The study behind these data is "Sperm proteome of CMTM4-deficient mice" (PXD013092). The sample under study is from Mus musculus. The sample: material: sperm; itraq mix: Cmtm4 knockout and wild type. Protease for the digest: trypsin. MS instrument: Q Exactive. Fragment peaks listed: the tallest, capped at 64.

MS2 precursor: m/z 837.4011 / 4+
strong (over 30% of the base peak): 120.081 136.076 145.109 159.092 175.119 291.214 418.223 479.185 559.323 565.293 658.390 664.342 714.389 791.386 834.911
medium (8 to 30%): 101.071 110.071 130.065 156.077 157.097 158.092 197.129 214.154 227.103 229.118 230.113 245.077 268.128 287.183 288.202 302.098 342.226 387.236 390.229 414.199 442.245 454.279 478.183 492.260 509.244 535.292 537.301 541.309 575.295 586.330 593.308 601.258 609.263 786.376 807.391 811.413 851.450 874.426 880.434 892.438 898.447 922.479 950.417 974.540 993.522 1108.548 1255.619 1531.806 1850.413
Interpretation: [iTRAQ4plex]-AAMFPETLDEGMQIPSTQFDAAHPTNVQR
Chance of being right: 99%
Lower-ranked matches: none found
Mods: an iTRAQ 4-plex tag on the N-terminus
Bonds covered: 14 of 28
Organism: Mus musculus
Order taken from the database: A1-A2, P5-E6, L8-I14, S16-Q18, P24-Q28
Peak identities: y1 = 175.119, y6 = 714.389, y7 = 851.450, y8 = 922.479, y9 = 993.522, y10 = 1108.548, y11 = 1255.619, y14^2 = 786.376, y15^2 = 834.911, b2 = 287.183, b3 = 418.223, b4 = 565.293, b6 = 791.386, b7 = 892.438, y1-17 = 158.092, b7-18 = 874.426, a3 = 390.229, a4 = 537.301, int. PE = 227.103, int. LD = 229.118, int. TQ = 230.113, int. DE = 245.077, int. DEG = 302.098, int. PSTQ = 414.199, immonium Q = 101.071, immonium H = 110.071, immonium F = 120.081, tag ion = 145.109